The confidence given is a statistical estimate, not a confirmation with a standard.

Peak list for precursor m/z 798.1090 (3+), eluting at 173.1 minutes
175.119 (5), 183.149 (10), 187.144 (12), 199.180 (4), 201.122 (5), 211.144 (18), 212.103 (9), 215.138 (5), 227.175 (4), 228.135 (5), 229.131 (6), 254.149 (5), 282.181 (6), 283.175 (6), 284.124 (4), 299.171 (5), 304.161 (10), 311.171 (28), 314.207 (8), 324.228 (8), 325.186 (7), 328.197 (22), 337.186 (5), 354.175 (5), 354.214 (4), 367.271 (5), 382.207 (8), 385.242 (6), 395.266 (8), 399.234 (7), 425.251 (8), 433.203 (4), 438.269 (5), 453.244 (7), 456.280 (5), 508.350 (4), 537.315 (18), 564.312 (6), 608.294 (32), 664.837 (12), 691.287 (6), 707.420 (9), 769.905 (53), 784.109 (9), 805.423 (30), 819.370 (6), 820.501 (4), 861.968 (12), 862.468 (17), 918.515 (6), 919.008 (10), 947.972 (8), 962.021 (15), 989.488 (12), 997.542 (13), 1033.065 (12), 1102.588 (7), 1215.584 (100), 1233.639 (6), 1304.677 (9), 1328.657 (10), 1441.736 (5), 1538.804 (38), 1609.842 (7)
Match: (carb)-KGVAASLLAPLLPEGIKEEEER [confident]
PTMs: carbamylation on the N-terminus | Calculated monoisotopic mass: 2391.3009 Da | Precursor error: +1.8 ppm | Share of listed intensity explained: 78% | Protein: Formin-binding protein 4 (FNBP4, Q8N3X1) | Position in protein: 319-340 | Protein's organism: Homo sapiens | Neutral mass: 2391.305 Da | Residues whose order the peaks leave open: K1-G2, P10-L11, P13-E14, G15-K17
Peak assignments:
175.119  y1
183.149  internal-PL-CO
199.180  internal-LL-CO
201.122  internal-SL
211.144  internal-PL
212.103  b2-NH3
227.175  internal-LL
228.135  internal-GVA
229.131  b2
282.181  internal-LAP
284.124  internal-PEG
299.171  internal-GVAA
304.161  y2
311.171  b3-NH3
314.207  internal-SLL
324.228  internal-PLL
328.197  b3
382.207  b4-NH3
385.242  internal-ASLL
395.266  internal-LLAP
399.234  b4
433.203  y3
453.244  b5-NH3
608.294  y10²⁺
664.837  y11²⁺
691.287  y5
769.905  y13²⁺
805.423  y14²⁺
861.968  y15²⁺
862.468  y15²⁺ isotope
918.515  y16²⁺
962.021  y17²⁺
989.488  y8
997.542  y18²⁺
1033.065  y19²⁺
1102.588  y21-NH3²⁺
1215.584  y10
1328.657  y11
1538.804  y13
1609.842  y14

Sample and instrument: Taxon: Homo sapiens. Conditions of this sample: strain: LoVo. The proteins were cleaved with trypsin. Fragmentation method: HCD.